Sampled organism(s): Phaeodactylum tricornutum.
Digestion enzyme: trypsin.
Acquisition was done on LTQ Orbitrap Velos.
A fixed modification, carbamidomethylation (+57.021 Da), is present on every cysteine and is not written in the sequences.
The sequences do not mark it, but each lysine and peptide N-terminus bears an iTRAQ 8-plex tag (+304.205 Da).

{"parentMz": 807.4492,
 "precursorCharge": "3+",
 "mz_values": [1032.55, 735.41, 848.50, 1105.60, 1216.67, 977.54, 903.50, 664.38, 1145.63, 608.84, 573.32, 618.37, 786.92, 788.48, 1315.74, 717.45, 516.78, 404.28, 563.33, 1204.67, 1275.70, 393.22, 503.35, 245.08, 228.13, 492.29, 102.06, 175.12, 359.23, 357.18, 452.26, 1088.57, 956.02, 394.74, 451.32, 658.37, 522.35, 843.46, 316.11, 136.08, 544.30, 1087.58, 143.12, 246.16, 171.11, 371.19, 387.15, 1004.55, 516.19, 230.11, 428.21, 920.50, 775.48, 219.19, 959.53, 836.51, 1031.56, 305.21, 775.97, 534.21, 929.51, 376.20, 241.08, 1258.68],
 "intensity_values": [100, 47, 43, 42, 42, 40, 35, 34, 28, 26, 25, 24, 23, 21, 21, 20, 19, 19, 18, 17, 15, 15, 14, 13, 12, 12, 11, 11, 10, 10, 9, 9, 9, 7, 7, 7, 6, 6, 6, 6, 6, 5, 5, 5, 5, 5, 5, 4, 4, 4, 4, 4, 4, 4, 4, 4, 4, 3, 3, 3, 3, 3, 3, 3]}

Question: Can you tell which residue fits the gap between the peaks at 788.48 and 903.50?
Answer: The gap amounts to 115.02; the matching residue is aspartate (D) at residue mass 115.03.

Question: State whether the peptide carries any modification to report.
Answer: No.

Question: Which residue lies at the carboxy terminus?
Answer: R (arginine).

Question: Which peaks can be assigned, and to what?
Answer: 175.12: y1 +R, 246.16: y2 +A, 393.22: y3 +F, 492.29: y4 +V, 563.33: y5 +A, 664.38: y6 +T, 735.41: y7 +A, 848.50: y8 +L, 977.54: y9 +E, 1105.60: y10 +Q, 1204.67: y11 +V, 1275.70: y12 +A, 404.28: b1 +V, 503.35: b2 +V, 618.37: b3 +D, 717.45: b4 +V, 788.48: b5 +A, 903.50: b6 +D, 1032.55: b7 +E, 1145.63: b8 +I, 1216.67: b9 +A, 1315.74: b10 +V, 376.20: y3-NH3, 959.53: y9-H2O, 1087.58: y10-H2O, 1088.57: y10-NH3, 544.30: y10-H2O^2+, 1258.68: y12-NH3, 1004.55: a7, 143.12: internal VA-CO, 171.11: internal VA, 228.13: internal VQ, 245.08: internal DE, 316.11: internal ADE, 357.18: internal VQE, 371.19: internal QEL, 428.21: internal AVQE, 102.06: Imm-E

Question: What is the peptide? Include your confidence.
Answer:
* VVDVADEIAVQELATAVFAR (0.99)

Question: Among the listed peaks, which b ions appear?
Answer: b1, b2, b3, b4, b5, b6, b7, b8, b9 and b10.